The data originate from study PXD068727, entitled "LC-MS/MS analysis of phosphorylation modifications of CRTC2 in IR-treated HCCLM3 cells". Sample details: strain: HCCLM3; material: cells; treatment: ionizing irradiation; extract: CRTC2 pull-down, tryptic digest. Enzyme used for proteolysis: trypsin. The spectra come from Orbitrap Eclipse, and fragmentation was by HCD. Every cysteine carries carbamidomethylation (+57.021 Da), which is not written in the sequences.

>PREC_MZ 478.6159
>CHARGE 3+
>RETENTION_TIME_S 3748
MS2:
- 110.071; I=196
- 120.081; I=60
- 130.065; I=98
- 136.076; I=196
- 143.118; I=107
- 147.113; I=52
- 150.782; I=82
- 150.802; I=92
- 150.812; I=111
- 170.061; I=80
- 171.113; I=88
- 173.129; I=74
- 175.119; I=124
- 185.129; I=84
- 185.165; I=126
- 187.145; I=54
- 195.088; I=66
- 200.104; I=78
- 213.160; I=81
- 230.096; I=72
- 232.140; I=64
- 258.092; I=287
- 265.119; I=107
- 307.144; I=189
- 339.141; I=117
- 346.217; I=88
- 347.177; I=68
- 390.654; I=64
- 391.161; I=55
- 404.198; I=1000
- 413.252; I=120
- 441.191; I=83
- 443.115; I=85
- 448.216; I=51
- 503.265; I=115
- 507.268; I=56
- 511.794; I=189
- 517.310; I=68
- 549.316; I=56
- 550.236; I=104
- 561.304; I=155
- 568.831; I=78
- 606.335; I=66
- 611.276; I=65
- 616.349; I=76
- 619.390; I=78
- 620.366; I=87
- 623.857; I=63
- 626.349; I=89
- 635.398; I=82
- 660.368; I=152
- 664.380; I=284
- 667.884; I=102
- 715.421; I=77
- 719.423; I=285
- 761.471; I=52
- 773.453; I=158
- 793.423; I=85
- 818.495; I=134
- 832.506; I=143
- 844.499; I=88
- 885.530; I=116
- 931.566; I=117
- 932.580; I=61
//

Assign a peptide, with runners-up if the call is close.
VAQIHGIVLVPCK
How sure: 99%

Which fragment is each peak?
imm H 110.071
a2 143.118
y1 147.113
b2 171.113
y2 307.144
y3 404.198
y4 503.265
y9^2 511.794
b5 549.316
b6 606.335
y5 616.349
y11-17^2 623.857
y12^2 667.884
y6 715.421
b7 719.423
b8 818.495
y8 885.530
b9 931.566
Another precursor seems to contribute: IALVITDGR, 2+, precursor 479.29. Ions: y1 175.119, b2 185.129, y2 232.140, y4 448.216, y5 561.304, y6 660.368, y7 773.453